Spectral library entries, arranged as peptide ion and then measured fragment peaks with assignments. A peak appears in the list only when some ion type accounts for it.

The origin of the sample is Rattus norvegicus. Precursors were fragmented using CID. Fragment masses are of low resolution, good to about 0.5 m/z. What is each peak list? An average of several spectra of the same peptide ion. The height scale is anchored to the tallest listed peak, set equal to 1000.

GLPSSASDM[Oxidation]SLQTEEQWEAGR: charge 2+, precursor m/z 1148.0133
432.10   40 "y4" | 618.00   70 "y5" |
619.10   35 "y5 isotope" | 746.30   65 "y6" |
844.20   32 "b9-H2O" | 875.30   120 "y7" |
876.30   42 "y7 isotope" | 1004.20   86 "y8" |
1005.10   46 "y8 isotope" | 1054.20   163 "y19-H2O++ or y19-NH3++" |
1062.10   70 "b11" | 1063.10   1000 "y19++" |
1105.20   187 "y9" | 1106.20   103 "y9 isotope" |
1172.20   44 "b12-H2O" | 1190.20   59 "b12" |
1191.20   38 "b12 isotope" | 1216.40   76 "y10-NH3" |
1217.60   36 "y10-NH3 isotope" | 1233.40   128 "y10" |
1234.30   59 "y10 isotope" | 1274.30   27 "b13-NH3" |
1291.50   47 "b13" | 1346.30   51 "y11" |
1402.30   43 "b14-H2O" | 1420.50   57 "b14" |
1433.50   114 "y12" | 1434.60   41 "y12 isotope" |
1580.40   100 "y13" | 1581.40   79 "y13 isotope" |
1695.70   52 "y14" | 1782.60   101 "y15" |
1783.40   71 "y15 isotope" | 1992.60   46 "b18" |
1993.50   33 "b18 isotope"
Assignment confidence: 99%